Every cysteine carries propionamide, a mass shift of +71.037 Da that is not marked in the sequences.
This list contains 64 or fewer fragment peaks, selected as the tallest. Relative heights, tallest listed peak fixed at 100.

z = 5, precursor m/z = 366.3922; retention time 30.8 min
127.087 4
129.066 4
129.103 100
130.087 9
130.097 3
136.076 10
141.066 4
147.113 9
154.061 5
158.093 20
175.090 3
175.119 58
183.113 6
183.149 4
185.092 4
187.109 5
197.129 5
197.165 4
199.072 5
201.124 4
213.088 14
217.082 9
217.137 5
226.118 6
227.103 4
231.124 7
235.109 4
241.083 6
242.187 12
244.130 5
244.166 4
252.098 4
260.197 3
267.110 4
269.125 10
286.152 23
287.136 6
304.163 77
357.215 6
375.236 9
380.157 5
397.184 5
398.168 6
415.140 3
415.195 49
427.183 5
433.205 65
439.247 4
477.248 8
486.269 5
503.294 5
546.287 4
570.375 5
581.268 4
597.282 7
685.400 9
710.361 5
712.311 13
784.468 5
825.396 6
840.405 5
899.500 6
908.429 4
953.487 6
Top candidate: LKN[Deamidated]KHEAMITDLEER
Assignment confidence: probable
Elemental formula: C77H130N22O27S
Calculated monoisotopic mass: 1826.9196 Da
Backbone bonds with an ion: 7 of 14
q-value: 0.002
From protein: Myosin-9 (MYH9, P35579)
Protein positions: 1021-1035
Peaks accounted for:
175.119 → y1
304.163 → y2
433.205 → y3
546.287 → y4
242.187 → b2
357.215 → b3
953.487 → b8
477.248 → b8++
158.093 → y1-NH3
286.152 → y2-H2O
287.136 → y2-NH3
415.195 → y3-H2O
199.072 → int. TD-H2O
217.082 → int. TD
244.130 → int. KN[Deamidated]
267.110 → int. HE

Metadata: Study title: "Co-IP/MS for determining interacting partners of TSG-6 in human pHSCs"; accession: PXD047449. Organism(s): Homo sapiens. Sample conditions: material: primary hepatic stellate cells; treatment: vehicle (PBS); time: 1 h; extract: anti-His tag co-immunoprecipitation. The proteins were cleaved with trypsin. Spectra were recorded on Orbitrap Fusion using HCD fragmentation.